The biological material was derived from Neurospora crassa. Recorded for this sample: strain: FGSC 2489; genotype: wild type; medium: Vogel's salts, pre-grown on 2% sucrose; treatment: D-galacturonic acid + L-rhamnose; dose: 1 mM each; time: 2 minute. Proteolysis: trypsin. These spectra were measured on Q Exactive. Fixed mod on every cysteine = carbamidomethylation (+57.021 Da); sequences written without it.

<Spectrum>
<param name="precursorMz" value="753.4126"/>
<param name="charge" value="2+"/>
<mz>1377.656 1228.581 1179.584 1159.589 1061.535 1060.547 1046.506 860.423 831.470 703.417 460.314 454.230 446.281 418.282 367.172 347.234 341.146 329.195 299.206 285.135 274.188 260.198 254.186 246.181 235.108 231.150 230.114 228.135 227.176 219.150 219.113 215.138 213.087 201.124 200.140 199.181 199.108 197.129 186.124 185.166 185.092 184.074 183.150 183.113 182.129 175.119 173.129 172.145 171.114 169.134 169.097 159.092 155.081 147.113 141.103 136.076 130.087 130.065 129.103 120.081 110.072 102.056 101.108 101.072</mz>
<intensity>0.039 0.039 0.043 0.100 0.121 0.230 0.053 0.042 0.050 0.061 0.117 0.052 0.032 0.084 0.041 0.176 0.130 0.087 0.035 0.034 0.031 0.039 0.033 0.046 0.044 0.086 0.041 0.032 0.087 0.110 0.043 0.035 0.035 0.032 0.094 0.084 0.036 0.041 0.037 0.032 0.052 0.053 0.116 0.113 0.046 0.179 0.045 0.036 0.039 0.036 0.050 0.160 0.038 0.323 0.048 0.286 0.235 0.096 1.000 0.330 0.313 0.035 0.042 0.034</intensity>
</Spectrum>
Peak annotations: [(147.11, "y1"), (260.20, "y2"), (347.23, "y3"), (460.31, "y4"), (703.42, "y6"), (831.47, "y7"), (1060.55, "y10"), (200.14, "b2"), (446.28, "b4"), (860.42, "b9"), (1046.51, "b10"), (1159.59, "b11"), (129.10, "y1-H2O"), (130.09, "y1-NH3"), (182.13, "b2-H2O"), (183.11, "b2-NH3"), (329.20, "b3-H2O"), (101.11, "a1"), (172.15, "a2"), (418.28, "a4"), (101.07, "imm Q"), (120.08, "imm F"), (159.09, "imm W")]
Top candidate: KAFVGGDQGWLSLK (99%)
PTMs: none
Elemental formula: C70H108N18O19
Precursor error: +4.5 ppm
Backbone bonds with an ion: 9 of 13
Protein match: NADH-cytochrome b5 reductase 2 (mcr-1, Q7SFY2)
Protein positions: 85-98
Taxon: Neurospora crassa
Precursor neutral mass: 1504.811 Da